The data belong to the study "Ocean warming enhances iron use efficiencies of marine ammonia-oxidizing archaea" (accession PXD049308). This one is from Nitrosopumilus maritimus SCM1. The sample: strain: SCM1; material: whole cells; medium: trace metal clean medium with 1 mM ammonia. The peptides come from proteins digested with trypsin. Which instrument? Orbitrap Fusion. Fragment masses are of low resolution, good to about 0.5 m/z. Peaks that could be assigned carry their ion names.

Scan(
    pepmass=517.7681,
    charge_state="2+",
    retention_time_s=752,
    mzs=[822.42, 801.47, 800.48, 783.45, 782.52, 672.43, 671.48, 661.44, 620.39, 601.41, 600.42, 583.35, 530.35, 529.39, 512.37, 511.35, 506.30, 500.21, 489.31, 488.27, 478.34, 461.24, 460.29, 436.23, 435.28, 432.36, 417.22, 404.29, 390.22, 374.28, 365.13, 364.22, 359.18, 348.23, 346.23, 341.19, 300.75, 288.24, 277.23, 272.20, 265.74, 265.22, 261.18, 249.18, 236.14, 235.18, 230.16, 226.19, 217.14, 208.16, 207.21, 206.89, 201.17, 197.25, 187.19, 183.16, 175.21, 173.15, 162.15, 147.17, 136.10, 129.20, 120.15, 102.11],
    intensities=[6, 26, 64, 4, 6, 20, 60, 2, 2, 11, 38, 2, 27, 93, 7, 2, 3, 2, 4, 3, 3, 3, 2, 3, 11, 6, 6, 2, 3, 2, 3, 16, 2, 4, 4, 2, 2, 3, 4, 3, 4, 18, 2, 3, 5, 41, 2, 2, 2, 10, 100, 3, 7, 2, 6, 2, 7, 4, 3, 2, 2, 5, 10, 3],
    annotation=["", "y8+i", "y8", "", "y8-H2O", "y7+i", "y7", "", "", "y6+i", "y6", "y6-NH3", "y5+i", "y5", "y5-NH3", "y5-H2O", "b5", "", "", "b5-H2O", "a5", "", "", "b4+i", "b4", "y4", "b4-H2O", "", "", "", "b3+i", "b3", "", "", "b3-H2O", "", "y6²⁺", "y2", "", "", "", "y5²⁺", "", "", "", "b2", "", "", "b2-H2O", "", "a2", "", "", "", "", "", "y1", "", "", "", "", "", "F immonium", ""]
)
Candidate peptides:
1. SFEAAPGSIR, very high, 99%
Mods: none
Chemical formula: C45H71N13O15
Monoisotopic mass: 1033.5193 Da
Mass error: +2.3 ppm
Bond coverage: 7 of 9
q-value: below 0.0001
Protein: Nucleoside diphosphate kinase (ndk, A9A2Z6)
Observed mass: 1033.522 Da
Order not fixed by the main ion series: S1-F2, G7-S8